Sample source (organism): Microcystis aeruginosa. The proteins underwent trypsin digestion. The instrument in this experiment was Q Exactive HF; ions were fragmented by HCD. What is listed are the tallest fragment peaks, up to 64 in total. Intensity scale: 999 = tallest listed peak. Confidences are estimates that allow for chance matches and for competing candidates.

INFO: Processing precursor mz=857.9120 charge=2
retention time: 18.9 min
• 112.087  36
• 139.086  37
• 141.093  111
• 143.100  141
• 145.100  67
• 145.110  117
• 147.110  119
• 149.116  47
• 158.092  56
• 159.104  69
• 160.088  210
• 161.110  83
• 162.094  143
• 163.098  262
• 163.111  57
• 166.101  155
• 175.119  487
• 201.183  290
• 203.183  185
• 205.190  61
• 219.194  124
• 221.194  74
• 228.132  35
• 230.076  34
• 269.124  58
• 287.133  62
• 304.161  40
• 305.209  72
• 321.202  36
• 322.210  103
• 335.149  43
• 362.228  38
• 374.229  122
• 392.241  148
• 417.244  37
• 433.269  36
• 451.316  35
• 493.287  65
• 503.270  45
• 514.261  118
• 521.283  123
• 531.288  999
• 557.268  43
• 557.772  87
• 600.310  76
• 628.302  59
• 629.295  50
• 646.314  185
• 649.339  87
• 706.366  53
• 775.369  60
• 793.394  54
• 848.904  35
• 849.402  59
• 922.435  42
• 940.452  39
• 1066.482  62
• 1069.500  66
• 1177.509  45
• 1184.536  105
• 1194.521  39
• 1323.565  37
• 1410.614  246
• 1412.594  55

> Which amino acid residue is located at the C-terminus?
R (arginine).

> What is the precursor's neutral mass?
1713.809 Da, where the mass equals 2 times (m/z − 1.00728).

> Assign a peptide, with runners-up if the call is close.
[iTRAQ8plex]-SEQGSFEN[Deamidated]NLER
P(correct): 0.99

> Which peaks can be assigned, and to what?
y4 at 531.288; y1 at 175.119; y5 at 646.314; b1 at 392.241; b2 at 521.283; y4-NH3 at 514.261; b8 at 1184.536; b3 at 649.339; b7 at 1069.500; a2 at 493.287; y9 at 1066.482; y2-NH3 at 287.133; y6 at 775.369; y5-H2O at 628.302; prec-NH3++ at 849.402; y1-NH3 at 158.092; b5 at 793.394; b4 at 706.366; y5-NH3 at 629.295; y10-NH3 at 1177.509; b2-H2O at 503.270; y7 at 922.435; y2 at 304.161; b6 at 940.452; y10 at 1194.521; y11 at 1323.565; y3 at 417.244; imm. R-NH3 at 112.087; internal NL at 228.132; prec-H2O++ at 848.904; internal N[Deamidated]N at 230.076

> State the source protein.
Phasin family protein (MAE_54370, B0JGJ3), residues 56 to 67.

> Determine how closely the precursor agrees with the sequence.
Theory gives m/z 857.9129; the error is then -1.1 ppm.